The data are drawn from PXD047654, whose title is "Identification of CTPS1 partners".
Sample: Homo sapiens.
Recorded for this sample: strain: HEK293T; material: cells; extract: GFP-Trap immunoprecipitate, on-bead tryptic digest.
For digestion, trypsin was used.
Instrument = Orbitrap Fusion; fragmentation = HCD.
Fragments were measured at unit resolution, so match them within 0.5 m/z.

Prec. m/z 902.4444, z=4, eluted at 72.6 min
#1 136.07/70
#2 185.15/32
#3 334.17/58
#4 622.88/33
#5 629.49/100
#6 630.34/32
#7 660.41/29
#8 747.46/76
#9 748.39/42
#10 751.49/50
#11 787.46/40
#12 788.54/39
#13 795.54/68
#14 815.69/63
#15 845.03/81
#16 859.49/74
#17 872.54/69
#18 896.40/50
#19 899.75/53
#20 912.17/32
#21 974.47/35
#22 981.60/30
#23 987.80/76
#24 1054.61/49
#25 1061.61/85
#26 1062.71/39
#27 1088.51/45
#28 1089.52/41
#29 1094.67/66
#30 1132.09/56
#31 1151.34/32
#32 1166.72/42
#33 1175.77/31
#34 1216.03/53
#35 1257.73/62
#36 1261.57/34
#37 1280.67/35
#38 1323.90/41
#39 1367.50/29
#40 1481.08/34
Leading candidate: LGYLTVGEQSEELVTRETGDGDPVSNISQTHFK
Estimated probability: 90%
Modified residues: none; Calculated monoisotopic mass: 3605.7485 Da; Error: -0.0 ppm; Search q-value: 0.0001
Fragment ions:
mz,ion
136.07,immonium Y
334.17,b3
629.49,y11++ or b6-H2O
660.41,y5
747.46,y6
748.39,y6 iso1
974.47,y8
981.60,y27-H2O+++
987.80,y27+++
1054.61,y29+++
1061.61,y9
1062.71,y9 iso1
1094.67,y20++
1151.34,y21++
1175.77,b22++
1216.03,y22++
1257.73,y11
1323.90,y24++
1481.08,y27++